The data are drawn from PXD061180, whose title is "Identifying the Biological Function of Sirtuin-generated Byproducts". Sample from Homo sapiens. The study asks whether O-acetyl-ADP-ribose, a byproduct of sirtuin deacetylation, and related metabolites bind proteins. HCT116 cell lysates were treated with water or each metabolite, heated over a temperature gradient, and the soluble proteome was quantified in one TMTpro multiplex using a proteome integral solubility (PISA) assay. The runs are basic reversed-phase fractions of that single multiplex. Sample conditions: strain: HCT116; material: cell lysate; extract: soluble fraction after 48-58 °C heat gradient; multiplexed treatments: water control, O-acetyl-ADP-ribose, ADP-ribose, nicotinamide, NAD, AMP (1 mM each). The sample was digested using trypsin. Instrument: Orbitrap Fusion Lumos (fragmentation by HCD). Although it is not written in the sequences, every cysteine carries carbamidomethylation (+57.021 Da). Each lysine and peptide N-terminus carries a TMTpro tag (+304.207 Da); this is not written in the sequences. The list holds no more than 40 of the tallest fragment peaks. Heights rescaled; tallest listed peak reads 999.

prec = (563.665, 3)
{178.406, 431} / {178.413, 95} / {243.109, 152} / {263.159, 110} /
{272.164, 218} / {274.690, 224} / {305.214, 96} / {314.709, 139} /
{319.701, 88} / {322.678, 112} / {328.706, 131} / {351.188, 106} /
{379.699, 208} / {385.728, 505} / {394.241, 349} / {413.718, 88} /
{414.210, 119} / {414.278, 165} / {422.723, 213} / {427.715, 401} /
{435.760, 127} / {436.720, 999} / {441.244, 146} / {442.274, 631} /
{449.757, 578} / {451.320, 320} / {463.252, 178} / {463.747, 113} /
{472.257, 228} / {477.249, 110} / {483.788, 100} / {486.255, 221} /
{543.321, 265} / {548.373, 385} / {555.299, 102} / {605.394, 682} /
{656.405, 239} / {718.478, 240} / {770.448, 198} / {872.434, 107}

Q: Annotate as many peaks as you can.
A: 451.320 [y1], 548.373 [y2], 274.690 [y2^2], 605.394 [y3], 718.478 [y4], 442.274 [b1], 322.678 [b2^2], 351.188 [b3^2], 379.699 [b4^2], 872.434 [b5], 436.720 [b5^2], 486.255 [b6^2], 427.715 [b5-H2O^2], 477.249 [b6-H2O^2], 414.278 [a1], 305.214 [intact tag]

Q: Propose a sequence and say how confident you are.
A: HW[Oxidation]GGNVLGPK
Certainty: highly likely, 90%

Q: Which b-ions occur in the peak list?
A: b1, b2, b3, b4, b5 and b6.

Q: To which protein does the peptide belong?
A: Large ribosomal subunit protein eL8 (RPL7A, P62424), residues 236 to 245.